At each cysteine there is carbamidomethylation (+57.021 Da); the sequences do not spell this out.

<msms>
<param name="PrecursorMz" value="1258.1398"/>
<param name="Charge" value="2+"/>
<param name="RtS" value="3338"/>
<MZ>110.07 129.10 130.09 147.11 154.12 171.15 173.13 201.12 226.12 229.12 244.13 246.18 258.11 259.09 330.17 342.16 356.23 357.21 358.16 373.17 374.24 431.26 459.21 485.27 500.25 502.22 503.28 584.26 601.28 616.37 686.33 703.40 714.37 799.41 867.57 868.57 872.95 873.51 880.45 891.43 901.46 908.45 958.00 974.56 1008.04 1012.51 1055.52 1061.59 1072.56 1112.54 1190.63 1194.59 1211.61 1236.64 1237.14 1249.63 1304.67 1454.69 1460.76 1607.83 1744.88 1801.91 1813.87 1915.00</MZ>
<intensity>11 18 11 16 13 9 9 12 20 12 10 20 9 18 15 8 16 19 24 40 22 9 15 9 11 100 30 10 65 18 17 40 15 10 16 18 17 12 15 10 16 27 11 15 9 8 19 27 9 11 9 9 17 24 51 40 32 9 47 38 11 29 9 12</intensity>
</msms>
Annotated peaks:
- y1+, 147.11
- y2+, 246.18
- y3+, 374.24
- y4+, 503.28
- y5+, 616.37
- y6+, 703.40
- y8+, 873.51
- y9+, 974.56
- y10+, 1061.59
- y11+, 1190.63
- y12+, 1304.67
- y14+, 1460.76
- y15+, 1607.83
- y16+, 1744.88
- y16++, 872.95
- y17+, 1801.91
- y17++, 901.46
- y18+, 1915.00
- y18++, 958.00
- b2+, 244.13
- b3+, 373.17
- b4+, 502.22
- b5+, 601.28
- b6+, 714.37
- b8+, 908.45
- b9+, 1055.52
- b10+, 1112.54
- b11+, 1211.61
- b13+, 1454.69
- y1-H2O+, 129.10
- y1-NH3+, 130.09
- y3-H2O+, 356.23
- y3-NH3+, 357.21
- y4-H2O+, 485.27
- b2-H2O+, 226.12
- a8+, 880.45
- precursor-NH3++, 1249.63
- internal-LS-CO, 173.13
- internal-LS, 201.12
- internal-VE, 229.12
- internal-EQ, 258.11
- internal-EE, 259.09
- internal-SLE, 330.17
- internal-GHF, 342.16
- internal-VEE, 358.16
- immonium H, 110.07
Best hit: [+43.0058]-TVEEVLGHFGVNESTGLSLEQVK
Confidence in the match: 90%
Mods: carbamylation on the N-terminus; Calculated mass: 2514.2602 Da; Error: +1.9 ppm; Cleavages seen: 20 of 22; Organism: Mus musculus; Order not fixed by the main ion series: T1-V2, G16-L17

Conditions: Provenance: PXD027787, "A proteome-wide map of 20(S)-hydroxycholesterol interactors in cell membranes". Material from Mus musculus was analysed. Sample conditions: strain: NIH3T3; material: cell lysate; extract: biotinylated 20(S)-hydroxycholesterol probe pulldown. Proteins were proteolysed with trypsin. MS2 fragmentation method: HCD.